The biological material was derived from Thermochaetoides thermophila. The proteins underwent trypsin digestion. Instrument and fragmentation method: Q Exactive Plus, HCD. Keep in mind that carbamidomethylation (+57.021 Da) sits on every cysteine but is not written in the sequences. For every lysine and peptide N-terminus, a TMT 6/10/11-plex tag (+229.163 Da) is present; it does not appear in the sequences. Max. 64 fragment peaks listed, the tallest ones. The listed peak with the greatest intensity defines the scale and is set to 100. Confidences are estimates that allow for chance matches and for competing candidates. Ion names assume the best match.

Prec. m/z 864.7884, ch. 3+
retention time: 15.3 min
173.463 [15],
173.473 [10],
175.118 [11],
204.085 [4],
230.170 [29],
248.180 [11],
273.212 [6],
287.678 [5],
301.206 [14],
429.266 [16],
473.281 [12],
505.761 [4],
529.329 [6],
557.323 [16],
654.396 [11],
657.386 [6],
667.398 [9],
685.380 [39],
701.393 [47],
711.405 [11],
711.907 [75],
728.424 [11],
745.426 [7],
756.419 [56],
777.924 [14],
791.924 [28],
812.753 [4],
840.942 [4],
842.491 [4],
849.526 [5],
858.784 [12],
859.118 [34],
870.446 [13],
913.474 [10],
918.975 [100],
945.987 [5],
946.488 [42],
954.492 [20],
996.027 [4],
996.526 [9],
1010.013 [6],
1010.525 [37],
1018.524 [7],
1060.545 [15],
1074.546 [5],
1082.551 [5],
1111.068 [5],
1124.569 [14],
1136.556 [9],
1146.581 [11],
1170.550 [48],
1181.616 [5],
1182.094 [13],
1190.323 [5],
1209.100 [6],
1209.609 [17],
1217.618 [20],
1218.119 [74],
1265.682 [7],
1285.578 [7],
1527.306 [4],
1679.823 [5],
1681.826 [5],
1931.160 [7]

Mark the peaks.
175.12 is y1, 230.17 is whole tag, 273.21 is a1, 301.21 is b1, 429.27 is b2, 473.28 is y4, 505.76 is y9++, 529.33 is a3, 557.32 is b3, 654.40 is b8++, 657.39 is a4, 667.40 is internal PPKD, 685.38 is b4, 701.39 is y6, 711.91 is b9++, 728.42 is a5, 756.42 is b5, 791.92 is b10++, 858.78 is precursor-H2O+++, 859.12 is precursor-NH3+++, 870.45 is y13++, 913.47 is y8, 918.98 is y14++, 945.99 is y15-NH3++, 946.49 is b13++, 954.49 is y15++, 996.03 is b14++, 996.53 is b14++ isotope, 1010.01 is y16-NH3++, 1010.53 is y9, 1018.52 is y16++, 1060.55 is b15++, 1082.55 is y17++, 1124.57 is b16++, 1146.58 is y18++, 1170.55 is y10, 1285.58 is y11

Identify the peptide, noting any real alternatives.
* AQQQAPPKDCPPDVEQLGR, almost certain, 99%

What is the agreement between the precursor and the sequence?
Expected m/z 864.7917; deviation -3.8 ppm.

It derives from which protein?
Sulfhydryl oxidase (CTHT_0048490, G0SB10, Chaetomium thermophilum), residues 64 to 82.